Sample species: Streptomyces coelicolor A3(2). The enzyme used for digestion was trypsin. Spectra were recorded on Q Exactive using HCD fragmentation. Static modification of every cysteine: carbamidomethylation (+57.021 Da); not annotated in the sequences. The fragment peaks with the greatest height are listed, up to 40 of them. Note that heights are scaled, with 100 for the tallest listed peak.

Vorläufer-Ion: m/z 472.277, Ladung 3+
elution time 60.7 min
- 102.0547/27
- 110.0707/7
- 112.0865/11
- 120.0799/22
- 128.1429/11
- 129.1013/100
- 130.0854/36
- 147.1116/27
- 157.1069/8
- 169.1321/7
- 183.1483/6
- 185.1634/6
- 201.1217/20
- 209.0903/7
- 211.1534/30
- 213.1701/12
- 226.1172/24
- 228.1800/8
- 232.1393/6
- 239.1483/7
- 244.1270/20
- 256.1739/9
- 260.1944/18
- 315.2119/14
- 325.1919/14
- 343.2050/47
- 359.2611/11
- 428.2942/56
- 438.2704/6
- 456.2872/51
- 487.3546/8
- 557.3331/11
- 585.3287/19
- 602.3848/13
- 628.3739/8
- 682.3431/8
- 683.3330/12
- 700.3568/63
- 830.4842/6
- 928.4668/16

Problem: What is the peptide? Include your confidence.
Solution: RVSLEDLDKVLK
Probability: 0.99

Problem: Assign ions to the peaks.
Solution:
102.0547: Imm-E
112.0865: Imm-R-NH3
120.0799: b2-NH3++
129.1013: y1-H2O
130.0854: y1-NH3
147.1116: y1
201.1217: int. SL
228.1800: a2
239.1483: b2-NH3
244.1270: int. DK
256.1739: b2
260.1944: y2
315.2119: a3
325.1919: b3-H2O
343.2050: b3
359.2611: y3
428.2942: a4
456.2872: b4
487.3546: y4
557.3331: a5
585.3287: b5
602.3848: y5
682.3431: b6-H2O
683.3330: b6-NH3
700.3568: b6
830.4842: y7
928.4668: b8